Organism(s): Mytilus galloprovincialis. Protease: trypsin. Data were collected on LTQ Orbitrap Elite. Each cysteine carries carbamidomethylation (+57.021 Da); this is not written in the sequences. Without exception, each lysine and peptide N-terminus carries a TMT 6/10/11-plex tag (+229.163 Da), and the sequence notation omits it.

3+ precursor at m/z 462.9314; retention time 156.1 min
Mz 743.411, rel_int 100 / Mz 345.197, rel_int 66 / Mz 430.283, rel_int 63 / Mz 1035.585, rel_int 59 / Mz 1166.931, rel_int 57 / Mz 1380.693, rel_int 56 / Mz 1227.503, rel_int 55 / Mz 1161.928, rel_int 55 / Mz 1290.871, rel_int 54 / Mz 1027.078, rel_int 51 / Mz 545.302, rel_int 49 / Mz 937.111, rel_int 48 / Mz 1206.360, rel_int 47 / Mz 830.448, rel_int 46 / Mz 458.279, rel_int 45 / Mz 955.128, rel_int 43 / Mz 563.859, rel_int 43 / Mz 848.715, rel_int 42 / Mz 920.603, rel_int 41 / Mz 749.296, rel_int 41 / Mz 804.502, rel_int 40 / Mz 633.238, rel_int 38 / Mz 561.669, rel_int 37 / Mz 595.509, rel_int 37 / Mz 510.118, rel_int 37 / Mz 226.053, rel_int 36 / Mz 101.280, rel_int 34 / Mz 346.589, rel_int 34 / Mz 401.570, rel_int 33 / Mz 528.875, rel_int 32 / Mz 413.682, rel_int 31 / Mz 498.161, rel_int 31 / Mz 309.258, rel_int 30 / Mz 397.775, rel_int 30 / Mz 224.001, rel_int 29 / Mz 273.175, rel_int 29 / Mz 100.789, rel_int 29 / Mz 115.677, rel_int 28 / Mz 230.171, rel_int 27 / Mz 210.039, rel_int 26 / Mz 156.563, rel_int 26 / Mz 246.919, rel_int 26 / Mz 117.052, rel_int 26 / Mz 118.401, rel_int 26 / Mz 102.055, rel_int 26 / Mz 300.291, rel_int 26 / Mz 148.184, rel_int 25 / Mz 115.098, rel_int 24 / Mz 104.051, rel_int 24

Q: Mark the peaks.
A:
mz,ion
545.302,y5
345.197,b1 +D
458.279,b2 +I
743.411,b5 +VGE
430.283,a2
102.055,imm(E)
230.171,intact tag

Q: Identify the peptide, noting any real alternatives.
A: DIVGEVADAIR
Probability correct: 98%

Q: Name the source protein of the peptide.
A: alpha-L-fucosidase (MGAL_10B060485, A0A8B6HR56), residues 406 to 416.

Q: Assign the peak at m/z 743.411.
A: For m/z 743.411, the assignment is b5: the first 5 residues (DIVGE), charge 1+.

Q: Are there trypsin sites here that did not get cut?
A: No, none.

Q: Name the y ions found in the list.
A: y5.